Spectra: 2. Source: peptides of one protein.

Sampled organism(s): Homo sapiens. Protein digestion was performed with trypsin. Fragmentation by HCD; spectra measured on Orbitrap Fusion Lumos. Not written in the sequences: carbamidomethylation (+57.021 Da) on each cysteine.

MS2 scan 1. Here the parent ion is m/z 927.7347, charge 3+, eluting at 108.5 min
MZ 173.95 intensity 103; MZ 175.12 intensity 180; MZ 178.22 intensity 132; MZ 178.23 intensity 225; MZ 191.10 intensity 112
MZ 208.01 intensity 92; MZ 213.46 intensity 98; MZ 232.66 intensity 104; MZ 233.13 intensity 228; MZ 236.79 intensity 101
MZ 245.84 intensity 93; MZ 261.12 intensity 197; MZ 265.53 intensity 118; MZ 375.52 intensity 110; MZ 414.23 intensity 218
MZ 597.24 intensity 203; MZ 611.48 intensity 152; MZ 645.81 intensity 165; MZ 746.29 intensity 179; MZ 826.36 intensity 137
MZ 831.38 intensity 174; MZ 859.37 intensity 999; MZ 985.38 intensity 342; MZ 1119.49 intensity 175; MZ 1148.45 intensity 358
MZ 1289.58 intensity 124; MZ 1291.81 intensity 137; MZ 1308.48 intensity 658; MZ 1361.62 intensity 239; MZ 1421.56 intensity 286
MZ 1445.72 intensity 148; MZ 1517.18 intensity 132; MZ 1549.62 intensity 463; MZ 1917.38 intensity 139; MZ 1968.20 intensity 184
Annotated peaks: y1 175.12; y4 597.24; y7 985.38; y8 1148.45; y9 1308.48; y10 1421.56; y12 1549.62; b7 746.29; b8 859.37; b10 1119.49; a8 831.38; internal PY-CO 233.13; internal PY 261.12
Interpretation: GRADDCALPYLGAICYCDLFCN(deam)R (98%)

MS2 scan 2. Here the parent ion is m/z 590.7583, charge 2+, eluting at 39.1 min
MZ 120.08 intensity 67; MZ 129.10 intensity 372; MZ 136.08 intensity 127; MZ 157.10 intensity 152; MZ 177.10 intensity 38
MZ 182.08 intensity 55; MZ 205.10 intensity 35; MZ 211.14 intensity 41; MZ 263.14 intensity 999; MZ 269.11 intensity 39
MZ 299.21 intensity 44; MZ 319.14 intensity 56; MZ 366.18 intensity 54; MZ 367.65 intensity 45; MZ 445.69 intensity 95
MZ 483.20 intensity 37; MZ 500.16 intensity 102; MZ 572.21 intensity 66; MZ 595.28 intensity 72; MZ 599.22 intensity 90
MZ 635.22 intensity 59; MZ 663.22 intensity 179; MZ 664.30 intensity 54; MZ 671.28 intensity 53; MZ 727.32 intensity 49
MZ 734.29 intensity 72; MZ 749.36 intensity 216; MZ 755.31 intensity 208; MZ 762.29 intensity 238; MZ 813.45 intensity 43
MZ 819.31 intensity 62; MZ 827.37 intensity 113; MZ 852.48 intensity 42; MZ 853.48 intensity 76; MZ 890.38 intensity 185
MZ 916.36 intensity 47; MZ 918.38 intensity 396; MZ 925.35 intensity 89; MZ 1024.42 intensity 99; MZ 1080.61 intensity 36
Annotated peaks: y2 263.14; y7 925.35; y8 1024.42; b2 157.10; b6 595.28; b7 755.31; b8 918.38; a2 129.10; a7 727.32; a8 890.38; internal SDHC 500.16; imm(F) 120.08; imm(Y) 136.08
Interpretation: GVVSDHCYPF (99%)

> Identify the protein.
Tubulointerstitial nephritis antigen-like (TINAGL1, Q9GZM7).

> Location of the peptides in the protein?
GRADDCALPYLGAICYCDLFCNR (57-79), GVVSDHCYPF (286-295).

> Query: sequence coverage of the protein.
They cover 33 of 467 residues (7%).